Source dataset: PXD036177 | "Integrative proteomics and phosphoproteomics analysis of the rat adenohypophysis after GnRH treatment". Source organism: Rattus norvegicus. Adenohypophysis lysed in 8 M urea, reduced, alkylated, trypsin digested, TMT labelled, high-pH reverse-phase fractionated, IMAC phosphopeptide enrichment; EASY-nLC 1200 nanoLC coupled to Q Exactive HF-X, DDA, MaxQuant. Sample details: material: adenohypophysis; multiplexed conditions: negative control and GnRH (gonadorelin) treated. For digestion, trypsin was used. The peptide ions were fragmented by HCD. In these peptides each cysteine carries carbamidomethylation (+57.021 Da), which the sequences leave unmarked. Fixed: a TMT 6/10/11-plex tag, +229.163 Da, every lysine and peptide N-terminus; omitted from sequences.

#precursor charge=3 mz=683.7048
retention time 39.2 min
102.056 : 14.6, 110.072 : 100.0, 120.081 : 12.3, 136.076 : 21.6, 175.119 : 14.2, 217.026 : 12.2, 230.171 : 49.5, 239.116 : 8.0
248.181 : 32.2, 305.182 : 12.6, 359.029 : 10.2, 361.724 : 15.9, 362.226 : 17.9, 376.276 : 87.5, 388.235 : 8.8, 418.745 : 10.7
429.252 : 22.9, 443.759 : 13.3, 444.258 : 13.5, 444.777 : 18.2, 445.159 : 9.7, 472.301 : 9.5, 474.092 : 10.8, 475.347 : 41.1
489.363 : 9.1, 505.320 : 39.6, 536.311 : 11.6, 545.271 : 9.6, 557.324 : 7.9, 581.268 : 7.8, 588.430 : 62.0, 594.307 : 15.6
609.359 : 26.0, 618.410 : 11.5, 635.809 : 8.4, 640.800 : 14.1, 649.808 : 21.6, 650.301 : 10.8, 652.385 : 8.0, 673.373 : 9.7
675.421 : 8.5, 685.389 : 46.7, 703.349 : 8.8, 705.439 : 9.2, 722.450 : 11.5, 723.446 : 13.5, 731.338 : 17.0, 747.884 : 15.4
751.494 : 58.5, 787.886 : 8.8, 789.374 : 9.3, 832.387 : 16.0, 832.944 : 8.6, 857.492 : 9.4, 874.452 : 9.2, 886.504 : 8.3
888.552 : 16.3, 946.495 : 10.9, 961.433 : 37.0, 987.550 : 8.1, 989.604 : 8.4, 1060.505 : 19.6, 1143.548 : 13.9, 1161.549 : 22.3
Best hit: DAETGEEVTHYLVK
Confidence: very strong, 99%
Mods: only the fixed ones
Chemical formula: C85[13C]8H147N19[15N]2O30
Monoisotopic mass: 2048.0832 Da
Precursor mass error: +4.6 ppm
Share of listed intensity explained: 57%
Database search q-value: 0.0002
Neutral mass: 2048.093 Da
Order taken from the database: D1-E3, T4-G5
Fragment matches:
102.056 : 14.6 (immonium E), 110.072 : 100.0 (immonium H), 120.081 : 12.3 (none), 136.076 : 21.6 (immonium Y), 175.119 : 14.2 (none), 217.026 : 12.2 (none), 230.171 : 49.5 (tag ion), 239.116 : 8.0 (int(TH))
248.181 : 32.2 (none), 305.182 : 12.6 (none), 359.029 : 10.2 (none), 361.724 : 15.9 (none), 362.226 : 17.9 (none), 376.276 : 87.5 (y1), 388.235 : 8.8 (a2), 418.745 : 10.7 (none)
429.252 : 22.9 (none), 443.759 : 13.3 (none), 444.258 : 13.5 (none), 444.777 : 18.2 (y5^2), 445.159 : 9.7 (none), 472.301 : 9.5 (none), 474.092 : 10.8 (none), 475.347 : 41.1 (y2)
489.363 : 9.1 (none), 505.320 : 39.6 (none), 536.311 : 11.6 (none), 545.271 : 9.6 (b3), 557.324 : 7.9 (none), 581.268 : 7.8 (none), 588.430 : 62.0 (y3), 594.307 : 15.6 (none)
609.359 : 26.0 (y8^2), 618.410 : 11.5 (none), 635.809 : 8.4 (none), 640.800 : 14.1 (b10-H2O^2), 649.808 : 21.6 (b10^2), 650.301 : 10.8 (none), 652.385 : 8.0 (none), 673.373 : 9.7 (none)
675.421 : 8.5 (none), 685.389 : 46.7 (none), 703.349 : 8.8 (b5), 705.439 : 9.2 (none), 722.450 : 11.5 (none), 723.446 : 13.5 (none), 731.338 : 17.0 (b11^2), 747.884 : 15.4 (none)
751.494 : 58.5 (y4), 787.886 : 8.8 (b12^2), 789.374 : 9.3 (none), 832.387 : 16.0 (b6), 832.944 : 8.6 (none), 857.492 : 9.4 (none), 874.452 : 9.2 (none), 886.504 : 8.3 (none)
888.552 : 16.3 (y5), 946.495 : 10.9 (none), 961.433 : 37.0 (b7), 987.550 : 8.1 (none), 989.604 : 8.4 (y6), 1060.505 : 19.6 (b8), 1143.548 : 13.9 (b9-H2O), 1161.549 : 22.3 (b9)